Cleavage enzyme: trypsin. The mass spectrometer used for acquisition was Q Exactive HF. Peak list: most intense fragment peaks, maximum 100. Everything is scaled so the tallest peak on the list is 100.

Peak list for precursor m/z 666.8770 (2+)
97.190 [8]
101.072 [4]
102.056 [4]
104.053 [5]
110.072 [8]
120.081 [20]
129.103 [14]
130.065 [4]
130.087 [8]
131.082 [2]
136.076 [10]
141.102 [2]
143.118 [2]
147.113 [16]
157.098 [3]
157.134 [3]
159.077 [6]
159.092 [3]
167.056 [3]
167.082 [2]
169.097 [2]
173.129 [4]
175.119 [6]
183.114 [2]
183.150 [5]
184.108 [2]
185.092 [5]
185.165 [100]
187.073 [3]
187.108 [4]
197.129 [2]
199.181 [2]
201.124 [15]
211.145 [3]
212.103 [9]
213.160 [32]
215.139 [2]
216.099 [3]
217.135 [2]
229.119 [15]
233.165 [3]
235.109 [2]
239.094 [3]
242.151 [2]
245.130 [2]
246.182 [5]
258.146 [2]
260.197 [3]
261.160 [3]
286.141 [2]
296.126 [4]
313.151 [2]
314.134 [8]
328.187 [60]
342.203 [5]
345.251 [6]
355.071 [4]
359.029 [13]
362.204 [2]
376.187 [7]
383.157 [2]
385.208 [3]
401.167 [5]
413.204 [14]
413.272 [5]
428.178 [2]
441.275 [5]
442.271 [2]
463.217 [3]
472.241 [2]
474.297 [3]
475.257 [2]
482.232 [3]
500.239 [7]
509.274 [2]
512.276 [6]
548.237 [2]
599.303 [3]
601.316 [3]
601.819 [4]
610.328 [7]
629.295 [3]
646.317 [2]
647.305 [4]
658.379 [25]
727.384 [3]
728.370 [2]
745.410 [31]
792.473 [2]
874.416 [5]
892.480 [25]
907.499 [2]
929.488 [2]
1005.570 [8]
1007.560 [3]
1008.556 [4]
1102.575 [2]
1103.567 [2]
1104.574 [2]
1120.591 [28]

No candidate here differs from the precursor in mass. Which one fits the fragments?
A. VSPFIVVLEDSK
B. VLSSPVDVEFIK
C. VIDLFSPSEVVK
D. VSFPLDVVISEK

Best fit: C

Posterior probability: 0.99
Assignments: 147.113 y1 | 246.182 y2 | 345.251 y3 | 474.297 y4 | 658.379 y6 | 745.410 y7 | 892.480 y8 | 1005.570 y9 | 1120.591 y10 | 213.160 b2 | 328.187 b3 | 441.275 b4 | 129.103 y1-H2O | 130.087 y1-NH3 | 1102.575 y10-H2O | 1103.567 y10-NH3 | 185.165 a2 | 157.098 internal SP-CO | 167.082 internal SP-H2O | 185.092 internal SP | 201.124 internal ID-CO | 229.119 internal ID | 233.165 internal LF-CO | 235.109 internal FS | 261.160 internal LF | 296.126 internal PSE-H2O | 314.134 internal PSE | 342.203 internal IDL | 376.187 internal DLF | 401.167 internal SPSE | 413.204 internal PSEV | 463.217 internal DLFS | 512.276 internal PSEVV | 102.056 immonium E | 120.081 immonium F | 1104.574 y10-NH3 isotope